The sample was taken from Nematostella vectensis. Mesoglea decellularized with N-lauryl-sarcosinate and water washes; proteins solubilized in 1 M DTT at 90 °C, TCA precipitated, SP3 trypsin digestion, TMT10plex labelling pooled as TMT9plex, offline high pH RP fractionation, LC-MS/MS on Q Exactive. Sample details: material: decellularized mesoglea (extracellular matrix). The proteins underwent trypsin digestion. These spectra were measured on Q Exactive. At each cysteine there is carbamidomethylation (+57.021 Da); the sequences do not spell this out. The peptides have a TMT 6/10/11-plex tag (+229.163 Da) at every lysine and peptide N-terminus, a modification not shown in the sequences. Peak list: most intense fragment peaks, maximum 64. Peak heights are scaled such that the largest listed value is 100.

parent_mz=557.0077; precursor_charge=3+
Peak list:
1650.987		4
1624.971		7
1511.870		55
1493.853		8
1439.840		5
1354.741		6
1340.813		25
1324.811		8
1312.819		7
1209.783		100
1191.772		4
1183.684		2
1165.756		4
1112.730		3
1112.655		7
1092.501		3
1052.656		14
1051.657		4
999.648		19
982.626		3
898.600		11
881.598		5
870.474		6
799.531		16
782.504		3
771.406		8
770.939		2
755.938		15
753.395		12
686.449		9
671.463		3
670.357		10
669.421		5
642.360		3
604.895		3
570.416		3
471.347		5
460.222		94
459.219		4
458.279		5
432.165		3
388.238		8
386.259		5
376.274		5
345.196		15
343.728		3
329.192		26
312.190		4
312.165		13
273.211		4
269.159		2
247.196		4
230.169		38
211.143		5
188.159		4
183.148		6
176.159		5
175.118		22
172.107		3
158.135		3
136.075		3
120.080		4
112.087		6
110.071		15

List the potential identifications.
DDPLTVLKPGR
P(correct): 0.99

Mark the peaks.
175.12 y1
329.19 y3
686.45 y4
343.73 y4^2
799.53 y5
898.60 y6
999.65 y7
1112.73 y8
1209.78 y9
1324.81 y10
345.20 b1
460.22 b2
670.36 b4
771.41 b5
870.47 b6
1340.81 b8
312.17 y3-NH3
669.42 y4-NH3
782.50 y5-NH3
982.63 y7-NH3
1191.77 y9-H2O
753.40 b5-H2O
642.36 a4
1312.82 a8
183.15 internal PL-CO
211.14 internal PL
312.19 internal PLT
471.35 internal LK
570.42 internal VLK
671.46 internal TVLK
881.60 internal PLTVLK
112.09 immonium R-NH3
230.17 cleaved tag

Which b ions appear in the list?
b1, b2, b4, b5, b6 and b8.

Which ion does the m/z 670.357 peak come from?
The peak at m/z 670.357 is the ion b4, which here means the first 4 residues (DDPL), charge 1+.

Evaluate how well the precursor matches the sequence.
The calculated value is m/z 557.0065, and the resulting error is +2.2 ppm.